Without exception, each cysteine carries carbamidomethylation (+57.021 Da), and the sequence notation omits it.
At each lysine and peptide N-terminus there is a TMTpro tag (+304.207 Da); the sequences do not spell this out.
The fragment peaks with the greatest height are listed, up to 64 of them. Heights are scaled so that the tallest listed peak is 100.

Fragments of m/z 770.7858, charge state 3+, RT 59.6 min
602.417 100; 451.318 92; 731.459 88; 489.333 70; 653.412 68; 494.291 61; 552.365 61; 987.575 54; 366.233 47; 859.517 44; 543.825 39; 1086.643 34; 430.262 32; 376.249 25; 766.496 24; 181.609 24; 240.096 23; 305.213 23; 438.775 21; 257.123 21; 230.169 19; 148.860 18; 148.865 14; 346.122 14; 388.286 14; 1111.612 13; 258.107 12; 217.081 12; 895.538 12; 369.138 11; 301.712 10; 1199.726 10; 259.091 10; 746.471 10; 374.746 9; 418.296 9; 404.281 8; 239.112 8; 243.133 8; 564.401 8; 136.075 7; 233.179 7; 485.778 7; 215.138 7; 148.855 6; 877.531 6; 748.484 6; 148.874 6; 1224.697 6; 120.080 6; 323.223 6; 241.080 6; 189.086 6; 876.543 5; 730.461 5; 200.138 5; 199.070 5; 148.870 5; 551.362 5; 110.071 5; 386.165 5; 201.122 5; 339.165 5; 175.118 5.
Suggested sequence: AILEQQVLSEELTTK (firm)
Formula: C90[13C]14H178N20[15N]4O33
Share of listed intensity explained: 67%
Taxon: Homo sapiens
Order not fixed by the main ion series: S9-E10
Peaks accounted for:
b3	602.42
y1	451.32
b4	731.46
b2	489.33
y3	653.41
y2	552.37
b6	987.58
b5	859.52
b7	1086.64
b1	376.25
y4	766.50
internal-EQ-H2O	240.10
whole tag	305.21
internal-QQ	257.12
internal-SEE	346.12
y7	1111.61
internal-EQ	258.11
internal-SE	217.08
y5	895.54
b8	1199.73
internal-EE	259.09
y4-H2O++	374.75
internal-LE	243.13
internal-LT	215.14
y5-H2O	877.53
y4-H2O	748.48
y8	1224.70
internal-EE-H2O	241.08
internal-SE-CO	189.09
internal-SE-H2O	199.07
internal-EQQ	386.17
internal-LS	201.12

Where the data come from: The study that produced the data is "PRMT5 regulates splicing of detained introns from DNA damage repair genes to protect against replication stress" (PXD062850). Sample source (organism): Homo sapiens. Experimental condition: material: Merkel cell carcinoma cells. Digestion of the proteins employed trypsin. Peptides were fragmented with HCD and the spectra were recorded on Orbitrap Eclipse.